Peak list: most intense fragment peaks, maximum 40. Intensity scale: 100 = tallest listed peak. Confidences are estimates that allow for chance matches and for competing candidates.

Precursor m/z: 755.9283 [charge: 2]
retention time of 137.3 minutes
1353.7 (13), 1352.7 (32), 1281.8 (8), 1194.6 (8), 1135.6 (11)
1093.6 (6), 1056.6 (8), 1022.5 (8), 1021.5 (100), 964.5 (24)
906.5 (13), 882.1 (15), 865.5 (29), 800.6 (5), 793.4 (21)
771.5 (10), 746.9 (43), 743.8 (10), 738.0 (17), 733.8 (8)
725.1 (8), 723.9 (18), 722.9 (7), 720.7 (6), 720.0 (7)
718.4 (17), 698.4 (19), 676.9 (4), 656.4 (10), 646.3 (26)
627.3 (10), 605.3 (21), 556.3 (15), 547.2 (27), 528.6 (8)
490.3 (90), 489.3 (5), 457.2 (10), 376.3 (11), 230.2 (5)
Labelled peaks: 376.3 [y1] | 490.3 [y3] | 605.3 [y4] | 718.4 [y5] | 865.5 [y6] | 964.5 [y7] | 1093.6 [y8] | 1194.6 [y9] | 547.2 [b3] | 646.3 [b4] | 793.4 [b5] | 906.5 [b6] | 1021.5 [b7] | 1135.6 [b9] | 746.9 [prec-H2O++] | 1022.5 [b7 13C]
Likeliest peptide: [+229.1629]-STEVFLDGGK[+229.1629]
Assignment confidence: 99%
Molecular formula: C62[13C]8H113N13[15N]2O21 | Precursor mass error: -1.6 ppm | Bonds covered: 8 of 9 | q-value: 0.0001 | Organism: Rattus norvegicus | Termini: one end was not made by the enzyme | Stretches of unproven order: none

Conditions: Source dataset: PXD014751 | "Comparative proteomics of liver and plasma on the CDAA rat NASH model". Sample source (organism): Rattus norvegicus. Sample details: strain: Han Wistar (RjHan:WI); time: 12 weeks on diet; diet: CDAA and CSAA animals mixed in one TMT plex. Peptides were produced with trypsin as the protease. Precursors were fragmented using CID; instrument: Orbitrap Fusion Lumos. The fragment scans are low resolution (about ±0.5 m/z).